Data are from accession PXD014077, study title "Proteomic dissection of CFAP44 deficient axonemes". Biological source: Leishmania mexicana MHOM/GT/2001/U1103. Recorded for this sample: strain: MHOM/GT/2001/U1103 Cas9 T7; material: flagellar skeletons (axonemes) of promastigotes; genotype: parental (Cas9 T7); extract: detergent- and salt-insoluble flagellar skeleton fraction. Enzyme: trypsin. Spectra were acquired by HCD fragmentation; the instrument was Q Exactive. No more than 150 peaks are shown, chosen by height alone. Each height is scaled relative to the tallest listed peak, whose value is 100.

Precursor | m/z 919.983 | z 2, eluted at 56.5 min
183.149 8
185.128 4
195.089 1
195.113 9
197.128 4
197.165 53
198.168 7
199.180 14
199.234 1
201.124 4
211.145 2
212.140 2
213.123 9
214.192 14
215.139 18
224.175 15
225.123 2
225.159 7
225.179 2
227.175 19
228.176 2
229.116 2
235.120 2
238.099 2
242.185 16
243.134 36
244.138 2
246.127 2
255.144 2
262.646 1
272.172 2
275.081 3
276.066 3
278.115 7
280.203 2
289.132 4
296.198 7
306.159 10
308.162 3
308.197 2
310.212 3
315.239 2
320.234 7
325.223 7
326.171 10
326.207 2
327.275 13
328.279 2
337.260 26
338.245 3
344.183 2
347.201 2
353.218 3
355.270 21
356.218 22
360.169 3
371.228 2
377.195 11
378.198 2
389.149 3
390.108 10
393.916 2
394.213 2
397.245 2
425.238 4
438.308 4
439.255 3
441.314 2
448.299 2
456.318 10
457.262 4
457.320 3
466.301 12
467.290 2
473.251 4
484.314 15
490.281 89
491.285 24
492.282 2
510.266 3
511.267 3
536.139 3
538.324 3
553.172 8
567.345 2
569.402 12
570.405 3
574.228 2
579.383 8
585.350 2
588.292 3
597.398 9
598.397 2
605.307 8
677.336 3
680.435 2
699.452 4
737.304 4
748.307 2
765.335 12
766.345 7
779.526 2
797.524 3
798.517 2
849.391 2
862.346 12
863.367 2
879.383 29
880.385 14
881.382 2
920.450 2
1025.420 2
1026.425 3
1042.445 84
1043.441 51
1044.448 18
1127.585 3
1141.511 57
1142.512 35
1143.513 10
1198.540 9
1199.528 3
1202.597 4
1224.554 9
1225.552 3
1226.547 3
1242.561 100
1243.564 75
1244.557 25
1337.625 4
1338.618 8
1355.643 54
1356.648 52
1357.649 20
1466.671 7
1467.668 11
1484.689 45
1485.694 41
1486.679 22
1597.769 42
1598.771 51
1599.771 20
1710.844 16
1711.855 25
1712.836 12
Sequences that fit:
- KLLELTVYNC[Carbamidomethyl]DLAMR (0.99)
Elemental formula: C80H135N21O24S2
Calculated monoisotopic mass: 1837.9430 Da
Explained intensity: 85%
Cleavages seen: 13 of 14
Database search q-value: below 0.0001
Precursor neutral mass: 1837.951 Da
Residues whose order the peaks leave open: M14-R15
Annotated peaks: internal LA = 185.13; internal LT-18 = 197.13; internal LL-28 = 199.18; internal TV = 201.12; a2 = 214.19; internal LT = 215.14; b2-18 = 224.18; internal LE-18 = 225.12; b2-17 = 225.16; b2-18 isotope = 225.18; internal LL = 227.18; internal LL isotope = 228.18; internal DL = 229.12; b2 = 242.19; internal LE = 243.13; internal LE isotope = 244.14; internal NC[Carbamidomethyl] = 275.08; internal C[Carbamidomethyl]D = 276.07; internal YN = 278.12; y2-17 = 289.13; y2 = 306.16; internal ELT-18 = 326.17; a3 = 327.28; a3 isotope = 328.28; b3-18 = 337.26; b3-17 = 338.25; internal ELT = 344.18; b3 = 355.27; internal LLE = 356.22; y3-17 = 360.17; y3 = 377.20; y3 isotope = 378.20; internal C[Carbamidomethyl]DL = 389.15; internal NC[Carbamidomethyl]D = 390.11; a4 = 456.32; a4 isotope = 457.32; b4-18 = 466.30; b4-17 = 467.29; y4-17 = 473.25; b4 = 484.31; y4 = 490.28; y4 isotope = 491.29; internal YNC[Carbamidomethyl]D = 553.17; a5 = 569.40; a5 isotope = 570.41; b5-18 = 579.38; b5 = 597.40; b5 isotope = 598.40; y5 = 605.31; b6-18 = 680.44; y6-17 = 748.31; y6 = 765.34; y6 isotope = 766.35; y7-17 = 862.35; y7 = 879.38; y7 isotope = 880.39; y7 2nd isotope = 881.38; y8-17 = 1025.42; y8-17 isotope = 1026.43; y8 = 1042.45; y8 isotope = 1043.44; y8 2nd isotope = 1044.45; y9 = 1141.51; y9 isotope = 1142.51; y9 2nd isotope = 1143.51; y10-18 = 1224.55; y10-18 isotope = 1225.55; y10-18 2nd isotope = 1226.55; y10 = 1242.56; y10 isotope = 1243.56; y10 2nd isotope = 1244.56; y11-18 = 1337.63; y11-17 = 1338.62; y11 = 1355.64; y11 isotope = 1356.65; y11 2nd isotope = 1357.65; y12-18 = 1466.67; y12-17 = 1467.67; y12 = 1484.69; y12 isotope = 1485.69; y13 = 1597.77; y13 isotope = 1598.77; y13 2nd isotope = 1599.77; y14 = 1710.84; y14 isotope = 1711.86